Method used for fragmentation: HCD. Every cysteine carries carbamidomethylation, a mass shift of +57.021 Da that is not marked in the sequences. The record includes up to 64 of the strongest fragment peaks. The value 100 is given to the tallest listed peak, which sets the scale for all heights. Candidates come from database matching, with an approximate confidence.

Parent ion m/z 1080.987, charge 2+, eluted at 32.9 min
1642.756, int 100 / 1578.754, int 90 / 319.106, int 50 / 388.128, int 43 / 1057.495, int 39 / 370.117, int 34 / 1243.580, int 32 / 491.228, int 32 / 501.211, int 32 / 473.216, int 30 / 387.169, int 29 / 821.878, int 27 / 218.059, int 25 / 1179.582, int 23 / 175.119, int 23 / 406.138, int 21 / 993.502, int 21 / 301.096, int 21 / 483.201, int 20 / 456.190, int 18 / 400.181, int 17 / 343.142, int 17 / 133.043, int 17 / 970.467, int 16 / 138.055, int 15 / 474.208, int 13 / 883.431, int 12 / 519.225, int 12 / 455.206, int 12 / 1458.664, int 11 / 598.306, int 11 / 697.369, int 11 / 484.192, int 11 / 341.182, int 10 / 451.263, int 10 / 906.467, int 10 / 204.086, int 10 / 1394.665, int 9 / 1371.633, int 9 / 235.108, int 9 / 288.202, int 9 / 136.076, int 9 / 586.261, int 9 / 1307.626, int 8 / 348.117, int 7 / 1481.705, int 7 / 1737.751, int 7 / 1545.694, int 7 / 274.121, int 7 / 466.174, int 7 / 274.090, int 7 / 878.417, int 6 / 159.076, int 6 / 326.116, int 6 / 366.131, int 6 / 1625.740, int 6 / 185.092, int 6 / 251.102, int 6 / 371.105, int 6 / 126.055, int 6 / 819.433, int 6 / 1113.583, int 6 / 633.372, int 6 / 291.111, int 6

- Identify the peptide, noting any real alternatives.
  CGTSLPSSQWSSGEVM[+15.9949]YLR
Confidence: confident
Other contenders: none close

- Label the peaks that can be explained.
  133.043 a1
136.076 imm. Y
159.076 GT internal
175.119 y1
185.092 PS internal
218.059 b2
288.202 y2
291.111 a3
301.096 b3-H2O
319.106 b3
388.128 b4-H2O
400.181 PSSQ internal
406.138 b4
451.263 y3
491.228 a5
501.211 b5-H2O
519.225 b5
586.261 PSSQW internal
633.372 y5-CH4SO
697.369 y5
819.433 y7-CH4SO
821.878 y14^2+
878.417 y15^2+
883.431 y7
906.467 y8-CH4SO
970.467 y8
993.502 y9-CH4SO
1057.495 y9
1179.582 y10-CH4SO
1243.580 y10
1307.626 y11-CH4SO
1371.633 y11
1394.665 y12-CH4SO
1458.664 y12
1481.705 y13-CH4SO
1545.694 y13
1578.754 y14-CH4SO
1642.756 y14

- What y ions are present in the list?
  y1, y2, y3, y5, y7, y8, y9, y10, y11, y12, y13, y14 and y15.

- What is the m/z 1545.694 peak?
  The peak at m/z 1545.694 is y13: the last 13 residues (SSQWSSGEVMYLR), charge 1+.